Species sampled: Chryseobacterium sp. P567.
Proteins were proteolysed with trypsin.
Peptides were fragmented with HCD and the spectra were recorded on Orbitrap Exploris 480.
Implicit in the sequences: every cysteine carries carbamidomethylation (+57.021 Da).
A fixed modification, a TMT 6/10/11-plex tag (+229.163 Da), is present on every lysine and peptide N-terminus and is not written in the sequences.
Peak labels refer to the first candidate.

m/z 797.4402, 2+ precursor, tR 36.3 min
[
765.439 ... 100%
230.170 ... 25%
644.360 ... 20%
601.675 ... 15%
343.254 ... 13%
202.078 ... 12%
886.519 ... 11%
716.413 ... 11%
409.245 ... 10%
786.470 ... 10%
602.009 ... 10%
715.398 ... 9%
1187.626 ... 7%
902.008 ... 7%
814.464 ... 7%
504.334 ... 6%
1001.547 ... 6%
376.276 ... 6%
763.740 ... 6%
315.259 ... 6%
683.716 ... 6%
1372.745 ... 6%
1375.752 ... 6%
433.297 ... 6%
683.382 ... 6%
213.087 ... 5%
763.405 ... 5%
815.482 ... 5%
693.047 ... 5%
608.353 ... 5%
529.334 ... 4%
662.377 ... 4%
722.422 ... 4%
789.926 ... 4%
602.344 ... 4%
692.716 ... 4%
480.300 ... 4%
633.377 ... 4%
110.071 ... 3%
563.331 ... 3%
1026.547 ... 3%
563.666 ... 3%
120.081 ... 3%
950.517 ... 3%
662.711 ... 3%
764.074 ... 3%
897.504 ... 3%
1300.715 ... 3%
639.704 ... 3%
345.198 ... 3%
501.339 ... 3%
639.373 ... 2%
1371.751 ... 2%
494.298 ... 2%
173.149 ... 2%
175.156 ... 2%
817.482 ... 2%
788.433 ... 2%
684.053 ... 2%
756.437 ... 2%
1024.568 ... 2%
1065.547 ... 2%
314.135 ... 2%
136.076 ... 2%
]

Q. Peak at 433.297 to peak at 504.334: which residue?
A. Spacing 71.037 -> alanine (A), residue mass 71.037.

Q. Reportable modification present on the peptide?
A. Yes, the following: oxidation on M6.

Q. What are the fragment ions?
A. 376.276 y1+, 433.297 y2+, 504.334 y3+, 633.377 y4+, 950.517 y7+, 1065.547 y8+, 343.254 b1+, 529.334 b2+, 644.360 b3+, 715.398 b4+, 814.464 b5+, 716.413 y5-CH4SO+, 815.482 y6-CH4SO+, 886.519 y7-CH4SO+, 1001.547 y8-CH4SO+, 1187.626 y9-CH4SO+, 897.504 b6-CH4SO+, 1026.547 b7-CH4SO+, 315.259 a1+, 501.339 a2+, 786.470 a5+, 765.439 precursor-CH4SO++, 788.433 precursor-H2O++, 230.170 whole tag

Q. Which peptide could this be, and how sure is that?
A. {"LWDAVM(ox)EAGK": "secure"}